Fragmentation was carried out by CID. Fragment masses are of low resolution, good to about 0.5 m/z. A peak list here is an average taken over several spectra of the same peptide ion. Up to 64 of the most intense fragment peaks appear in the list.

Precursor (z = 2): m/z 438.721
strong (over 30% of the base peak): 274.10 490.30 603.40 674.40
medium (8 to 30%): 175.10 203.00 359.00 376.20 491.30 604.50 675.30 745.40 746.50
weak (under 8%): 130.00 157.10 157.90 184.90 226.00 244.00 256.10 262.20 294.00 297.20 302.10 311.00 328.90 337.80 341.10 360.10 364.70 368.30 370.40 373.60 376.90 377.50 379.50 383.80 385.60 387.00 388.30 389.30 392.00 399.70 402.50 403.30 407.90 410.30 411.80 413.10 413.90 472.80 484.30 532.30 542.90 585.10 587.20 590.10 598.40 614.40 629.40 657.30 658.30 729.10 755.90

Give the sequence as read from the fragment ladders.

The uncharged mass of the precursor at m/z 438.721 (2+) is 875.427 Da.

y ladder as read from the C-terminus, with water plus a proton (19.018) as the base:
y2 262.20: +243.18 = a gap, perhaps D + K/Q, or E + N, or G + W, or R + S
y3 376.20: +114.00 = N
y4 490.30: +114.10 = N
y5 603.40: +113.10 = L/I
y6 674.40: +71.00 = A
y7 745.40: +71.00 = A
Remainder from the last y ion to MH+: 131.03 = M

Reading the b ions from the N-terminus, with a proton (1.007) as the start:
b2 203.00: +201.99 = a gap, perhaps A + M, or C + V, or D + S, or T + T
b3 274.10: +71.10 = A

So far the sequence reads MAALNN[243.18], with masses in place of the unread parts. L stands for leucine or isoleucine, which have the same mass.

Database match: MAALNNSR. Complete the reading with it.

SR weighs 243.133, for the gap of 243.18.
The peptide's calculated mass is 875.428 Da.

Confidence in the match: secure, 99%
Peak labels: 262.20 [y_2], 376.20 [y_3], 490.30 [y_4], 603.40 [y_5], 674.40 [y_6], 337.80 [y_6²⁺], 745.40 [y_7], 203.00 [b_2], 274.10 [b_3], 157.10 [y_1-H2O], 657.30 [y_6-NH3], 256.10 [b_3-H2O], 175.10 [y_1 or a_2], 491.30 [y_4 13C], 604.50 [y_5 13C], 658.30 [y_6-NH3 13C], 675.30 [y_6 13C], 746.50 [y_7 13C]